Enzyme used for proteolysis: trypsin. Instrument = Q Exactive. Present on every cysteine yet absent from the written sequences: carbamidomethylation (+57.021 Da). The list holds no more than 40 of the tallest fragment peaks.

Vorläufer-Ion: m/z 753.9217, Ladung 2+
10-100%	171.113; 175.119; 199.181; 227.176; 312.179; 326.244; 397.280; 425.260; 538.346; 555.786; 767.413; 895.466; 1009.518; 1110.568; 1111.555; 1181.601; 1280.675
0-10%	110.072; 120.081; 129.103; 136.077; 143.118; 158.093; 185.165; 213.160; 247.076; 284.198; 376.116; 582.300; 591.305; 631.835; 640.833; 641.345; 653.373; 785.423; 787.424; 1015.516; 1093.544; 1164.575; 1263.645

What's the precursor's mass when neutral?
The value is 1505.829 Da, the product of (m/z − 1.00728) and 2.

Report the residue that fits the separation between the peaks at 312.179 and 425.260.
The gap is 113.081, which matches leucine or isoleucine (L/I), residue mass 113.084.

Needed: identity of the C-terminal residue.
R, that is, arginine.

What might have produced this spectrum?
LIVATNQNDILHR
Certainty: very strong
Lower-ranked matches: nothing close

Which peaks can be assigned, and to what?
y(1) 175.119, y(2) 312.179, y(3) 425.260, y(4) 538.346, y(5) 653.373, y(6) 767.413, y(7) 895.466, y(8) 1009.518, y(9) 1110.568, y(9) 2+ 555.786, y(10) 1181.601, y(10) 2+ 591.305, y(11) 1280.675, y(11) 2+ 640.833, b(2) 227.176, b(3) 326.244, b(4) 397.280, y(1)-NH3 158.093, y(9)-NH3 1093.544, y(10)-NH3 1164.575, y(10)-H2O 2+ 582.300, y(11)-NH3 1263.645, y(11)-H2O 2+ 631.835, a(2) 199.181, int(VA-CO) 143.118, int(VA) 171.113, int(IV-CO) 185.165, int(IV) 213.160, int(IVA) 284.198, immonium H 110.072

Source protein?
Threonine synthase (Pden_4315, A1BA35), residues 276 to 288.

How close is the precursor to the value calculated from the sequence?
The calculated m/z equals 753.9230; accordingly, the error equals -1.7 ppm.

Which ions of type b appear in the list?
b2, b3 and b4.

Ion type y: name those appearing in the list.
y1, y2, y3, y4, y5, y6, y7, y8, y9, y10 and y11.